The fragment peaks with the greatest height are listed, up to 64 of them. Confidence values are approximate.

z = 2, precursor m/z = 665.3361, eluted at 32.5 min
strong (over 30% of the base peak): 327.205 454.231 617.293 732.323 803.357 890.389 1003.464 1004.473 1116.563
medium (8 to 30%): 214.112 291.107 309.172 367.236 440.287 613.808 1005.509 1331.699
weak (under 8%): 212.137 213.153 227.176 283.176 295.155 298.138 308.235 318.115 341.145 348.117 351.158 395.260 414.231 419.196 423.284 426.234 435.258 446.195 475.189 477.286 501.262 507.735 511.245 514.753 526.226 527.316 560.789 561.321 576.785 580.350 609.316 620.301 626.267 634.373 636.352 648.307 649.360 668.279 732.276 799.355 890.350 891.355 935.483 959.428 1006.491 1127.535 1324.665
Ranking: {"NVLLSAN(+0.98)YSYGK": 0.99}
Modified residues: deamidation on N7; Theoretical neutral mass: 1328.6612 Da; Mass error: -2.7 ppm; Share of listed intensity explained: 54%; Bond coverage: 7 of 11; From protein: Beta-barrel porin type 2 (CCNA_00162, A0A0H3C3X1); Protein positions: 349-360; Precursor neutral mass: 1328.658 Da
Ions assigned:
227.176 → int(LL)
327.205 → b3
440.287 → b4
454.231 → y4
527.316 → b5
580.350 → b6-H2O
617.293 → y5
732.323 → y6
803.357 → y7
890.389 → y8
1003.464 → y9
1116.563 → y10

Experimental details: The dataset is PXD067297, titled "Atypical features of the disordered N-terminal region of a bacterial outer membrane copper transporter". The analysed material came from Caulobacter vibrioides NA1000. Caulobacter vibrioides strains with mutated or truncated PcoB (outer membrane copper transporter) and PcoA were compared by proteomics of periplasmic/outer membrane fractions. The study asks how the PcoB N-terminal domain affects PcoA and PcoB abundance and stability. Protease for the digest: trypsin. Data were collected on timsTOF Pro.